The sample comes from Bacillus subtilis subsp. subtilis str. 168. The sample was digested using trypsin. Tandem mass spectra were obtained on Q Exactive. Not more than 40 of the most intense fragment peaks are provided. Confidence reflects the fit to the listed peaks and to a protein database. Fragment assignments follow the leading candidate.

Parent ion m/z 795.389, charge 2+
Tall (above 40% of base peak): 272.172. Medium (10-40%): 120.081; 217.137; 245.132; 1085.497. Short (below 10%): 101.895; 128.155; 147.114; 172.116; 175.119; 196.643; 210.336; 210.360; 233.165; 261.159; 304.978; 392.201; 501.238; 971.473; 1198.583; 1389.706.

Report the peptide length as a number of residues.
Its length is 13 residues.

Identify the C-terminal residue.
Arginine [R].

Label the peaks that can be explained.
[(120.081, "imm(F)"), (175.119, "y1"), (217.137, "a2"), (233.165, "internal-LF-CO"), (245.132, "b2"), (261.159, "internal-LF"), (272.172, "y2"), (392.201, "b3"), (501.238, "y4"), (1085.497, "y9"), (1198.583, "y10")]

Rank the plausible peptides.
MLFIDNQNINDPR
Posterior probability: 99%

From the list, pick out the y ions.
y1, y2, y4, y9 and y10.